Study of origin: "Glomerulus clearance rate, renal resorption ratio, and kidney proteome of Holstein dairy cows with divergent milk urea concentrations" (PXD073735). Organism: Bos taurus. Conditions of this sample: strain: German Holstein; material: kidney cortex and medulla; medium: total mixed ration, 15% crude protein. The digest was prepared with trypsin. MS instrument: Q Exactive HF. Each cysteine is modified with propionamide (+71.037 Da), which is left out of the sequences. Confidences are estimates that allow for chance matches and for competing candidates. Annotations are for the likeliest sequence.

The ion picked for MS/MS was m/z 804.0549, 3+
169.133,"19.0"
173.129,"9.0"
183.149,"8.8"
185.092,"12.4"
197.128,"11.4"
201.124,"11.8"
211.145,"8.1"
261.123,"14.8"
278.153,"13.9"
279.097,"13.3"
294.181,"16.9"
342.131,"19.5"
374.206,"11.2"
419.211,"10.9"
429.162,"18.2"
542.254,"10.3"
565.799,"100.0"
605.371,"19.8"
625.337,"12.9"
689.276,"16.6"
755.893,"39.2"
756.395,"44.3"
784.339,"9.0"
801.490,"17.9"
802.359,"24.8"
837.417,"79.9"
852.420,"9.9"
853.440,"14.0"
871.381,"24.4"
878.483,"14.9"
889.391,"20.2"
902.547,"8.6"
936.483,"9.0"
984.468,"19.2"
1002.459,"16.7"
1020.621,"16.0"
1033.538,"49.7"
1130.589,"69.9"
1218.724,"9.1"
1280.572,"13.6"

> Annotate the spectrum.
169.133 (PV-CO internal); 173.129 (LS-CO internal); 185.092 (b2); 197.128 (PV internal); 201.124 (LS internal); 261.123 (y2-NH3); 278.153 (y2); 279.097 (YD internal); 294.181 (PPV internal); 342.131 (PED internal); 374.206 (PYL internal); 419.211 (y7++); 429.162 (b4); 565.799 (y10++); 625.337 (y5); 689.276 (b6); 802.359 (b7); 837.417 (y7); 871.381 (b8-H2O); 889.391 (b8); 936.483 (y8); 984.468 (b9-H2O); 1033.538 (y9); 1130.589 (y10); 1280.572 (b11)

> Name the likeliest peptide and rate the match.
  SPEDPYLSIYDPPVPDFTVMK - 0.99

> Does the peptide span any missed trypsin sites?
Zero missed sites.

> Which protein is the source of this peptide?
Mannose-6-phosphate isomerase (MPI, Q3SZI0), residues 329 to 349.